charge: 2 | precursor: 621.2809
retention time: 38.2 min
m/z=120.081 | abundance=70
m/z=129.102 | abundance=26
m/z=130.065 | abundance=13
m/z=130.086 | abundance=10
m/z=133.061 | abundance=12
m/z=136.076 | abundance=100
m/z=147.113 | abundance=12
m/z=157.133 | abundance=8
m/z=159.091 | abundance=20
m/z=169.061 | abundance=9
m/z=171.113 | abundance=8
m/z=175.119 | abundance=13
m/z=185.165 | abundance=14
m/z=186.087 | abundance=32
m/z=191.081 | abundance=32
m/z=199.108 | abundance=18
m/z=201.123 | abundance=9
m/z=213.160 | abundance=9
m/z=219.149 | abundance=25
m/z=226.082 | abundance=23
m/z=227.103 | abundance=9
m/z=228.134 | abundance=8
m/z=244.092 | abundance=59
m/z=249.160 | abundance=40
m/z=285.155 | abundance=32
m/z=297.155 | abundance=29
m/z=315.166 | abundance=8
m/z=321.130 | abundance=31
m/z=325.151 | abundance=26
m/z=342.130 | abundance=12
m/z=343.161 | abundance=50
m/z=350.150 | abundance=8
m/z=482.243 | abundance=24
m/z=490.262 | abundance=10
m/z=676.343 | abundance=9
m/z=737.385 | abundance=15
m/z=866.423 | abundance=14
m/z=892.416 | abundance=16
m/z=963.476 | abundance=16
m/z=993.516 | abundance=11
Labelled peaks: y(1) (147.11) | y(5) (490.26) | y(6) (676.34) | y(8) (892.42) | b(2) (350.15) | y(1)-H2O (129.10) | y(1)-NH3 (130.09) | y(2)-NH3 (201.12) | y(3)-NH3 (315.17) | immonium Y (136.08) | immonium W (159.09)
Peptide call: YWTDWGTNAK - fair, 80%
Observed mass: 1240.547 Da

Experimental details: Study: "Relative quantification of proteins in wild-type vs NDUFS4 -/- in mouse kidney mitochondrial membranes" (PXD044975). Sample origin: Mus musculus. The sample: material: kidney mitochondrial membranes; genotype: Ndufs4 knockout (-/-); health: Leigh syndrome model; time: age 4-5 weeks. Cleaved with trypsin. For these measurements the instrument was Q Exactive HF and fragmentation was done by HCD.